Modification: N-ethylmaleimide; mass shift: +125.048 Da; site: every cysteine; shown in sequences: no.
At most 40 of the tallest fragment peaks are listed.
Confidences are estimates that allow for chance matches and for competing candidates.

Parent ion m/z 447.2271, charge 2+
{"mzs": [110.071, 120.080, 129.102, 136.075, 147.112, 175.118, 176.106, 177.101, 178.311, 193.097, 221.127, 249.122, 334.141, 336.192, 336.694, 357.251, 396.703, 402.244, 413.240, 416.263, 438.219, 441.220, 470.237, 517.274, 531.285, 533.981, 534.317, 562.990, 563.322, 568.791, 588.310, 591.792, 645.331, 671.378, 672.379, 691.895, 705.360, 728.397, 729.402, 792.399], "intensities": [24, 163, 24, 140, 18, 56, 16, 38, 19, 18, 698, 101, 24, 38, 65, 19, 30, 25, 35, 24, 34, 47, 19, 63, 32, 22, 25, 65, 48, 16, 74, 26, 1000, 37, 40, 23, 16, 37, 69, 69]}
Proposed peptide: TFGGENIR 0.99
PTMs: none
Explained intensity: 68%
Bonds covered: 6 of 7
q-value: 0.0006
Neutral mass: 892.440 Da
Stretches of unproven order: N6-I7
Identified fragments: 120.080 = Imm-F | 175.118 = y_1 | 221.127 = a_2 | 249.122 = b_2 | 396.703 = y_7(2+) | 402.244 = y_3 | 438.219 = prec-18(2+) | 531.285 = y_4 | 588.310 = y_5 | 645.331 = y_6 | 792.399 = y_7

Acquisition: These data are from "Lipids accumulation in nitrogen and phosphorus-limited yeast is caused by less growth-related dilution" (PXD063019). The study covers Yarrowia lipolytica and Rhodotorula toruloides. The sample: strain: IFO0880; material: cells; method: label-free data-dependent acquisition, Orbitrap Fusion Lumos. Peptides were generated by digestion with trypsin. Frag. method: HCD.